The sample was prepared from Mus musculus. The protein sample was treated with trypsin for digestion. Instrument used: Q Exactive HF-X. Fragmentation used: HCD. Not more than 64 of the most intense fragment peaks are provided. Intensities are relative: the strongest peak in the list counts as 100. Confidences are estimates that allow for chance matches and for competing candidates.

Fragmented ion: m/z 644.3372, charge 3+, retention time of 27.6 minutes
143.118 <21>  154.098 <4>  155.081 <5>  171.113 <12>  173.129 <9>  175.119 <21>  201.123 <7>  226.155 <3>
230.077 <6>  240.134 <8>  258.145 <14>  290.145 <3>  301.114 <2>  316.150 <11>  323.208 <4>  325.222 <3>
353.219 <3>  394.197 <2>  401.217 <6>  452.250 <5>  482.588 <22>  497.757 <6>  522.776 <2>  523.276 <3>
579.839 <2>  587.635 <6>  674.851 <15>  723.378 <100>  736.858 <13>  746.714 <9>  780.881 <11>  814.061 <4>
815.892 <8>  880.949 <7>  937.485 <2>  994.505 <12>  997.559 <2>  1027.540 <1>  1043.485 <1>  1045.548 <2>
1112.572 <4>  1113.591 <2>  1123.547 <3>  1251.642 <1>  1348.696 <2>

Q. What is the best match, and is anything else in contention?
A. GLSLDPPKEPSKGSHPER
Confidence: confident, 99%

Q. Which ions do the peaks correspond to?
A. [(143.118, "a2+"), (171.113, "b2+"), (173.129, "int(LS-CO)"), (175.119, "y1+"), (201.123, "int(LS)"), (226.155, "int(PK)"), (240.134, "b3-H2O+"), (258.145, "b3+"), (316.150, "int(SLD)"), (323.208, "int(PPK)"), (353.219, "b4-H2O+"), (401.217, "y3+"), (452.250, "int(PPKE)"), (497.757, "y9++"), (587.635, "y16+++"), (674.851, "y12++"), (723.378, "y13++"), (880.949, "y16++"), (994.505, "y9+"), (1123.547, "y10+"), (1251.642, "y11+"), (1348.696, "y12+")]